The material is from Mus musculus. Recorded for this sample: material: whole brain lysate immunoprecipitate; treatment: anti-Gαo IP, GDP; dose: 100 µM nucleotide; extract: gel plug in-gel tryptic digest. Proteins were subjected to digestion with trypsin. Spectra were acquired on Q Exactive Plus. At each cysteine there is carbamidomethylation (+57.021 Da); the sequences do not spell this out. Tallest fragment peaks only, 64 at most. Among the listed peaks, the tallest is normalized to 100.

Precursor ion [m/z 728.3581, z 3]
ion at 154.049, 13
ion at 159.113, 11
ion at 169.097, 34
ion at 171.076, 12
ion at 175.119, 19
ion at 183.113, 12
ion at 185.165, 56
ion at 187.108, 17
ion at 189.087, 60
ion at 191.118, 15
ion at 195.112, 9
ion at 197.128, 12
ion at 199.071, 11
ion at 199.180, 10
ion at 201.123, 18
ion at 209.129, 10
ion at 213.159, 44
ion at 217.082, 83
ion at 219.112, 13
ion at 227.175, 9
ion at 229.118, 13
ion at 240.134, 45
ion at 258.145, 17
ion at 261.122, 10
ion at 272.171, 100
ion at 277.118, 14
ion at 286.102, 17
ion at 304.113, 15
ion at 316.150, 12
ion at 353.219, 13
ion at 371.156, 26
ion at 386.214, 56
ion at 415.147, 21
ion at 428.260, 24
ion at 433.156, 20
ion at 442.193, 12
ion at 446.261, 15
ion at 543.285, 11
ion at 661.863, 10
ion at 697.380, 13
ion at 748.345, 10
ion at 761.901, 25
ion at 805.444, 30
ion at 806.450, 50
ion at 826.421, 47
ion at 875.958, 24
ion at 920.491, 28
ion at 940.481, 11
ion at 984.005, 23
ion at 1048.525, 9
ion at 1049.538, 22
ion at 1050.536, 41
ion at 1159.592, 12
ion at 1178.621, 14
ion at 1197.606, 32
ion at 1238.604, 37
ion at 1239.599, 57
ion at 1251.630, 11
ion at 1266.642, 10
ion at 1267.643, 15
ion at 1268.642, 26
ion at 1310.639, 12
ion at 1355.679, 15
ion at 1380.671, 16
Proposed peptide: SESEVEEAAAIIAQ[+0.9840]RPDNPR (prob. 0.85); or something else (prob. 0.15)
Modified residues: deamidation on Q14 | Monoisotopic mass: 2182.0502 Da | Error: +1.0 ppm | Matched intensity: 44% | Bonds covered: 11 of 19 | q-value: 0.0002 | From protein: Drebrin (Dbn1, Q9QXS6) | Residues: 272-291 | Observed mass: 2182.052 Da | Order not fixed by the main ion series: A9-D17
Interpreted peaks:
m/z 272.171: y2
m/z 217.082: b2
m/z 189.087: a2
m/z 386.214: y3
m/z 826.421: y15²⁺
m/z 1050.536: y9-NH3
m/z 761.901: y14²⁺
m/z 875.958: y16²⁺
m/z 1049.538: y9-H2O
m/z 415.147: b4-H2O
m/z 433.156: b4
m/z 175.119: y1
m/z 201.123: internal-EV-CO
m/z 286.102: b3-H2O
m/z 304.113: b3
m/z 229.118: internal-EV
m/z 697.380: y13²⁺
m/z 316.150: internal-SEV
m/z 199.071: b2-H2O
m/z 940.481: y17²⁺
m/z 199.180: internal-II-CO
m/z 661.863: y12²⁺
m/z 1048.525: y19²⁺
m/z 227.175: internal-II